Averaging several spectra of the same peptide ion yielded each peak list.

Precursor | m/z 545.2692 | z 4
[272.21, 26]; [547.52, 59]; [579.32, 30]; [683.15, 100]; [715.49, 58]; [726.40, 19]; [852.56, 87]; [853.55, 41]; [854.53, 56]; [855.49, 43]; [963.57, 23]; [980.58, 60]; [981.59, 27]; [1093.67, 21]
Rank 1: FNNYGM[Oxidation]ASALIQHEWRPK (0.90)
Modifications: oxidation on M6
Elemental formula: C98H144N28O27S
Monoisotopic mass: 2177.0476 Da
Intensity explained: 81%
Bond coverage: 5 of 17
Explained peaks: 715.49: y(5), 852.56: y(6), 980.58: y(7), 1093.67: y(8), 683.15: y(11)++, 963.57: y(7)-NH3, 579.32: b(5)-NH3, 726.40: b(6)-NH3, 547.52: y(14)+++ or y(8)++, 853.55: y(6) isotope, 981.59: y(7) isotope

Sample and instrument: Sampled organism(s): Zea mays. Dissociation method: HCD. Fragment masses are of low resolution, good to about 0.5 m/z.